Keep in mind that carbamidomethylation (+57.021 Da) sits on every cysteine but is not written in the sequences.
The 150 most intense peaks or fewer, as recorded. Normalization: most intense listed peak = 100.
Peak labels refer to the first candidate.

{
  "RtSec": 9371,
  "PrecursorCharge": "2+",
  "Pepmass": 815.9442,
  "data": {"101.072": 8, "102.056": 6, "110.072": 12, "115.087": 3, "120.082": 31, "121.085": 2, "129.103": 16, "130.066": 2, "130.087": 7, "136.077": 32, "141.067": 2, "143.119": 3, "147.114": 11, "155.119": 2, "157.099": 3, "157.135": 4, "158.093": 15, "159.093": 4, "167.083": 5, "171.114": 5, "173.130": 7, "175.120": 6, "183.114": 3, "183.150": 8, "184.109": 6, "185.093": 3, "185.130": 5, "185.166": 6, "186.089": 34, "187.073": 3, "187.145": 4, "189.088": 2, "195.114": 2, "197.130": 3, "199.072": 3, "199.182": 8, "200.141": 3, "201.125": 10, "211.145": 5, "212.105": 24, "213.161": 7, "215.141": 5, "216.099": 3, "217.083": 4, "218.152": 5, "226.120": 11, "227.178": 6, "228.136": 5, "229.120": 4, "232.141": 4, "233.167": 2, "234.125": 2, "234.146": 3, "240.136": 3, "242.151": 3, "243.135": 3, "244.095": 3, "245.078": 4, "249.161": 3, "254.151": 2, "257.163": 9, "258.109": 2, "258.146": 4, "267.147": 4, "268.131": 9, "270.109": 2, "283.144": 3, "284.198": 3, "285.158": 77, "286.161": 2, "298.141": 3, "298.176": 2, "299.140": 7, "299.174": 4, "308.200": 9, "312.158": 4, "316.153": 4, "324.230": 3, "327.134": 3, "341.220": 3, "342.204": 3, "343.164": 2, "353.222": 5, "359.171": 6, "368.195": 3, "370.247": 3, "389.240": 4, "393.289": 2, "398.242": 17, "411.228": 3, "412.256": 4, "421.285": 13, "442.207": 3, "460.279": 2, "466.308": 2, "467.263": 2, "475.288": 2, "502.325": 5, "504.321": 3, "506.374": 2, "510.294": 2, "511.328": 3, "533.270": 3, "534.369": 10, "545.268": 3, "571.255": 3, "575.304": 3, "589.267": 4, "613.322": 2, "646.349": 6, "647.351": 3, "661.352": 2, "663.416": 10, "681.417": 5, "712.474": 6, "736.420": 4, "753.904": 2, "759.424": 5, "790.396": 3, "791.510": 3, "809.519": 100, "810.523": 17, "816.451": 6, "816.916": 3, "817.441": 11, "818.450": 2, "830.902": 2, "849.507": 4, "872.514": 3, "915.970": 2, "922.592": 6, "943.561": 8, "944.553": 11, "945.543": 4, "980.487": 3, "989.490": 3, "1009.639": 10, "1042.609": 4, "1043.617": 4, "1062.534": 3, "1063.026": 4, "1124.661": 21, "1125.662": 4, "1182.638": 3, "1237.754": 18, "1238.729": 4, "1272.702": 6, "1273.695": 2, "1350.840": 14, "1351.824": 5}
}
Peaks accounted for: 147.114: y1 +K, 218.152: y2 +A, 460.279: y4 +EI, 575.304: y5 +D, 646.349: y6 +A, 759.424: y7 +I, 872.514: y8 +L, 943.561: y9 +A, 1042.609: y10 +V, 1272.702: y12 +TE, 212.105: b2 +PN, 359.171: b3 +F, 589.267: b5 +TE, 129.103: y1-18, 130.087: y1-17, 200.141: y2-18, 201.125: y2-17, 442.207: b4-18, 571.255: b5-18, 184.109: a2, 102.056: immonium E, 120.082: immonium F, 121.085: immonium F iso1, 647.351: y6 iso1, 1043.617: y10 iso1, 1273.695: y12 iso1
Shortlist:
1. PNFTEVALIADEIAK (0.95)
PTMs: none; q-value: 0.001; Protein match: ATP synthase subunit gamma (ATP3, A0A1D8PRY3); Location: 158-172; Taxon: Candida albicans; Measured neutral mass: 1629.874 Da; Order not fixed by the main ion series: P1-N2, T4-E5, E12-I13

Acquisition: The analysed material came from Candida albicans. Sample conditions: material: isolated mitochondria; extract: FASP trypsin digest. The digestion used trypsin. These are HCD spectra acquired on LTQ Orbitrap Elite.